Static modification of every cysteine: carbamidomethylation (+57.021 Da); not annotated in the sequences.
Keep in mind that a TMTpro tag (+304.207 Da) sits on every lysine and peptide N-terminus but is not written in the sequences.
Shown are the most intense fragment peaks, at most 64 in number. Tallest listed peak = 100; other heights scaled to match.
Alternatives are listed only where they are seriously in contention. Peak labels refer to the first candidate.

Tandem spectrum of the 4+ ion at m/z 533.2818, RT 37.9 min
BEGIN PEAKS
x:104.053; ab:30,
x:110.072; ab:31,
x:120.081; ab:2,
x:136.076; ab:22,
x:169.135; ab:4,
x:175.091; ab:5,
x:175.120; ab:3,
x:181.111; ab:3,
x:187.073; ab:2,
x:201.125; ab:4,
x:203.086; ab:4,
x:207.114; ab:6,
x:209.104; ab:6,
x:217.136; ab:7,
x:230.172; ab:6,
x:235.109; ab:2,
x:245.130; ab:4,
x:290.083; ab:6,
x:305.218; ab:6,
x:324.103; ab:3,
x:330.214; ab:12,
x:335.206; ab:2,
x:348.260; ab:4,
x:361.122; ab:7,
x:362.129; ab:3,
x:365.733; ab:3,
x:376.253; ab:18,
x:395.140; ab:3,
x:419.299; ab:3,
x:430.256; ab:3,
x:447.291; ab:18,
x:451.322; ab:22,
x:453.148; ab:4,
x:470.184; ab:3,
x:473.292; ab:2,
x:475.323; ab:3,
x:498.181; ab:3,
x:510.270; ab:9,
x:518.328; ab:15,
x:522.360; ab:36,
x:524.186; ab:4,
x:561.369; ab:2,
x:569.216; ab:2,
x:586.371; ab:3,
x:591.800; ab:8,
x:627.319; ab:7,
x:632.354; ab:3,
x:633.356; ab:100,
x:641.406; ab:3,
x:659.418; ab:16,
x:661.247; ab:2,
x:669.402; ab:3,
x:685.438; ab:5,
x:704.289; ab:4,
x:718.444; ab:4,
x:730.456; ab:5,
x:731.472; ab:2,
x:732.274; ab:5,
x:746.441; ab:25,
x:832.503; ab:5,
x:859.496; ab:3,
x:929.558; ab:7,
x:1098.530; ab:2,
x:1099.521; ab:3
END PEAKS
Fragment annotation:
- 633.36: b4
- 522.36: y2
- 110.07: imm(H)
- 104.05: imm(M)
- 746.44: b5
- 451.32: y1
- 136.08: imm(Y)
- 376.25: b1
- 447.29: b2
- 659.42: y3
- 518.33: b3
- 330.21: y3 2+
- 510.27: y6 2+
- 591.80: y7 2+
- 361.12: internal CEA
- 627.32: y8 2+
- 209.10: internal AH
- 207.11: internal AY-CO
- 305.22: tag ion
- 290.08: internal CE
- 730.46: y4
- 175.09: internal MA-CO
- 348.26: a1
- 524.19: internal AYCE
- 718.44: a5
- 453.15: internal YCE
- 203.09: internal MA
- 641.41: y3-H2O
- 365.73: y4 2+
- 859.50: y5
- 430.26: y5 2+
- 324.10: internal YC
- 419.30: a2
- 395.14: internal AYC
- 498.18: internal CEAH
- 187.07: internal AD
- 235.11: internal AY
Interpretation: AAADLMAYCEAHAK
Chance of being right: 0.99
Modifications: only the fixed ones
Chemical formula: C80[13C]14H150N20[15N]4O27S2
Error: +4.0 ppm
Matched intensity: 83%
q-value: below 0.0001
Measured neutral mass: 2129.098 Da
Order taken from the database: none
Likely interfering peptide: AVGHPFVIQLGR, charge 3, m/z 533.32; its peaks: y1 175.12, b2 475.32, y5 586.37, b4 669.40, y6 685.44, y7 832.50, y8 929.56

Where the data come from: Organism of origin: Mus musculus. Conditions of this sample: material: medial prefrontal cortex. Protein digestion was performed with trypsin. The instrument used was Orbitrap Fusion Lumos.